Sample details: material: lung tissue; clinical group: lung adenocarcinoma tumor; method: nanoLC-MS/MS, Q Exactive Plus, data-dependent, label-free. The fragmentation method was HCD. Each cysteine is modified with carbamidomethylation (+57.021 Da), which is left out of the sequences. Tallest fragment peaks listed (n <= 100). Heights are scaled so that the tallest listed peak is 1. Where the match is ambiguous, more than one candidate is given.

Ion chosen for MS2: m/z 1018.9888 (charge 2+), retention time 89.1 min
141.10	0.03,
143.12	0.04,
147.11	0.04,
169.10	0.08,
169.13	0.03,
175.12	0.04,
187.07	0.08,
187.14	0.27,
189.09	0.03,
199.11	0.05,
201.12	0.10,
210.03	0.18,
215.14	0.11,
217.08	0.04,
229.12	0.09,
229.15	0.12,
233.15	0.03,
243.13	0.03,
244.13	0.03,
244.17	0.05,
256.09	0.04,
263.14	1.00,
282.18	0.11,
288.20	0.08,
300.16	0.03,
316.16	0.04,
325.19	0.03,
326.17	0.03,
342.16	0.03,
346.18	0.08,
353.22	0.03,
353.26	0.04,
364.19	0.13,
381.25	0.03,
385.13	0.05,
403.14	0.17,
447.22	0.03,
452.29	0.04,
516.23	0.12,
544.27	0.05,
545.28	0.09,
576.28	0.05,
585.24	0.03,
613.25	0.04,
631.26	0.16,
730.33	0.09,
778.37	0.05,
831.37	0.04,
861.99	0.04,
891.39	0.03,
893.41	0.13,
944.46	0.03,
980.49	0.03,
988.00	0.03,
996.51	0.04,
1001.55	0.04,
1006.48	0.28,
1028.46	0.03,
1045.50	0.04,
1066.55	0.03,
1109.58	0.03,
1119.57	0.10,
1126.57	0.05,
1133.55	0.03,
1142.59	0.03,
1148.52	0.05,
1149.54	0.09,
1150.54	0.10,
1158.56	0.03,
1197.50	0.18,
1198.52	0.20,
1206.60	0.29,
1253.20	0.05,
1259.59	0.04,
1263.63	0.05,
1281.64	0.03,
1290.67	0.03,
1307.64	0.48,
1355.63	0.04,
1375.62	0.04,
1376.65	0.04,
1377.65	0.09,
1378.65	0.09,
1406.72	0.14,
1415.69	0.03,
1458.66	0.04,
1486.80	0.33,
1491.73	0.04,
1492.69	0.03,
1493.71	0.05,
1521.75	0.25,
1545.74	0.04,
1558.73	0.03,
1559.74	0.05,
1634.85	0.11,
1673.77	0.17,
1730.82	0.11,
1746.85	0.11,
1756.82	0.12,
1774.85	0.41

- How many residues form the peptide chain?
  Number of residues: 18.

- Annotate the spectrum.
  263.14 y2 +PF | 364.19 y3 +T | 778.37 y6 +REE | 893.41 y7 +D | 1006.48 y8 +L | 1119.57 y9 +I | 1206.60 y10 +S | 1307.64 y11 +T | 1406.72 y12 +V | 1521.75 y13 +N(+0.98) | 1634.85 y14 +L | 217.08 b2 +DT | 403.14 b4 +GE | 516.23 b5 +L | 631.26 b6 +N(+0.98) | 730.33 b7 +V | 831.37 b8 +T | 1259.59 b12 | 1415.69 b13 +R | 1673.77 b15 +EE | 1774.85 b16 +T | 346.18 y3-H2O | 1746.85 y15-NH3 | 256.09 b3-H2O | 385.13 b4-H2O | 613.25 b6-H2O | 1126.57 b11-H2O | 1756.82 b16-H2O | 189.09 a2 | 187.07 internal-GE | 199.11 internal-TP | 201.12 internal-VT | 215.14 internal-EL-CO | 229.12 internal-LN(+0.98) | 243.13 internal-EL | 300.16 internal-GEL

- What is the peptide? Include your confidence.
  DTGELN(+0.98)VTSILDREETPF, probability 99%

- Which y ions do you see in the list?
  y2, y3, y6, y7, y8, y9, y10, y11, y12, y13 and y14.

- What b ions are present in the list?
  b2, b4, b5, b6, b7, b8, b12, b13, b15 and b16.

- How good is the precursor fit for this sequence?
  Taking 1018.9866 as the calculated m/z, the error equals +2.2 ppm.

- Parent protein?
  Desmoglein-2 (DSG2, Q14126), residues 107 to 124.